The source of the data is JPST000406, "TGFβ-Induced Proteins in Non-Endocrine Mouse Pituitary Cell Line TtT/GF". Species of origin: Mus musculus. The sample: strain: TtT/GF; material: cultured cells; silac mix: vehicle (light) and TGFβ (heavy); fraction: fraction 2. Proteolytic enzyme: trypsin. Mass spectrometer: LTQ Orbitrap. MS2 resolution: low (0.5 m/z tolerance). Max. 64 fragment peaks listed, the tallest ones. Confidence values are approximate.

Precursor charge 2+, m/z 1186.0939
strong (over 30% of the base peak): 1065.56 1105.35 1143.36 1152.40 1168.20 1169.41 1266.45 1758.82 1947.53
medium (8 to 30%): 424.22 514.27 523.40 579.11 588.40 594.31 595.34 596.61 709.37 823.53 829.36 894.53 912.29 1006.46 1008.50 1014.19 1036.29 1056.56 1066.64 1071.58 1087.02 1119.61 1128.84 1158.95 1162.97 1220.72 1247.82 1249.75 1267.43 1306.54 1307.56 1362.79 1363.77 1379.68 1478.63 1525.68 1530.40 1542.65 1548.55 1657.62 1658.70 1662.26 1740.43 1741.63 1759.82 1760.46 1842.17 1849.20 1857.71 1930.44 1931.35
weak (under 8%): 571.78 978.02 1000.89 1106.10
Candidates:
* LTEAVVTDYLNSGNANDAVSGVR[Label:13C(6)] - 0.99
Mods: a heavy SILAC label on R23; Precursor mass error: -1.1 ppm; Intensity explained: 53%; Bonds covered: 15 of 22; Protein's organism: Mus musculus; Order not fixed by the main ion series: L1-V5, S20-R23
Fragment matches:
ion	m/z
y(4)	424.22
b(5)	514.27
y(5)	523.40
y(6)	594.31
y(7)	709.37
y(8)	823.53
b(8)	829.36
y(9)	894.53
y(10)	1008.50
y(11)	1065.56
y(11) 13C	1066.64
b(10)	1105.35
y(12)	1152.40
y(13)	1266.45
y(13) 13C	1267.43
b(12)	1306.54
b(13)	1363.77
y(14)	1379.68
y(15)-NH3	1525.68
y(15)	1542.65
b(15)	1548.55
y(16)	1657.62
y(16) 13C	1658.70
y(17)	1758.82
y(18)	1857.71